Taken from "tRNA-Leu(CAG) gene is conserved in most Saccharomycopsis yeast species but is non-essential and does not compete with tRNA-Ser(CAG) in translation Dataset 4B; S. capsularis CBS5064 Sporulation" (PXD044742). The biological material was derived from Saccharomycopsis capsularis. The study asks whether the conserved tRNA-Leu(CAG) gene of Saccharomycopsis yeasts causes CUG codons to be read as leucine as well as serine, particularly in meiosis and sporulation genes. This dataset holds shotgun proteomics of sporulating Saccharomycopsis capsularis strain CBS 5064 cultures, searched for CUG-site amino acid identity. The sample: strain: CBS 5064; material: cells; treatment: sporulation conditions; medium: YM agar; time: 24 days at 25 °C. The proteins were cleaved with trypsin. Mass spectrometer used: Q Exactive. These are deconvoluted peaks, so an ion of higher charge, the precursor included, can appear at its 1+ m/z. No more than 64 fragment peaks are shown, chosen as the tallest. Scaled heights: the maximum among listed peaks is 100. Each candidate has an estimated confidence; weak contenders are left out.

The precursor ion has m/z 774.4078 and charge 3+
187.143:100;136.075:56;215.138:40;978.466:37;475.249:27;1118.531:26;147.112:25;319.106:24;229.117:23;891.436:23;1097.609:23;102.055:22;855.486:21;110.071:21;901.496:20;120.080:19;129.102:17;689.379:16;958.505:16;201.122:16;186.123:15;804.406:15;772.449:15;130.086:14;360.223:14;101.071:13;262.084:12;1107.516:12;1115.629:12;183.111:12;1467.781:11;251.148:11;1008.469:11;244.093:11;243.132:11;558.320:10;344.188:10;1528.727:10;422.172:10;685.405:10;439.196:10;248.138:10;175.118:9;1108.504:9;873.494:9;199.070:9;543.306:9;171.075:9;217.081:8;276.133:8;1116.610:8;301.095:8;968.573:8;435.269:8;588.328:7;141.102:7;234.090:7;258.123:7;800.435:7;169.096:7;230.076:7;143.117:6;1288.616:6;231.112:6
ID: TLTGK[Carbamidomethyl]TITLEVESSDTIDNVK
Est. probability: 0.70
Competing matches: something unlisted, probability 0.30
Neutral mass: 2320.202 Da
Marked peaks:
187.143:100 (a2);136.075:56 (unknown);215.138:40 (b2);978.466:37 (y9);475.249:27 (y4);1118.531:26 (unknown);147.112:25 (y1);319.106:24 (unknown);229.117:23 (internal EV);891.436:23 (y8);1097.609:23 (b10-18);102.055:22 (immonium E);855.486:21 (b8-18);110.071:21 (unknown);901.496:20 (unknown);120.080:19 (unknown);129.102:17 (y1-18);689.379:16 (y6);958.505:16 (unknown);201.122:16 (internal EV-28);186.123:15 (unknown);804.406:15 (y7);772.449:15 (b7);130.086:14 (y1-17);360.223:14 (y3);101.071:13 (unknown);262.084:12 (unknown);1107.516:12 (y10);1115.629:12 (b10);183.111:12 (unknown);1467.781:11 (unknown);251.148:11 (unknown);1008.469:11 (unknown);244.093:11 (unknown);243.132:11 (internal LE);558.320:10 (b5);344.188:10 (internal TGK[Carbamidomethyl]);1528.727:10 (unknown);422.172:10 (unknown);685.405:10 (unknown);439.196:10 (unknown);248.138:10 (unknown);175.118:9 (unknown);1108.504:9 (unknown);873.494:9 (b8);199.070:9 (internal ES-18);543.306:9 (unknown);171.075:9 (unknown);217.081:8 (internal ES);276.133:8 (unknown);1116.610:8 (unknown);301.095:8 (unknown);968.573:8 (b9-18);435.269:8 (unknown);588.328:7 (y5);141.102:7 (unknown);234.090:7 (unknown);258.123:7 (unknown);800.435:7 (unknown);169.096:7 (unknown);230.076:7 (internal DN);143.117:6 (unknown);1288.616:6 (unknown);231.112:6 (unknown)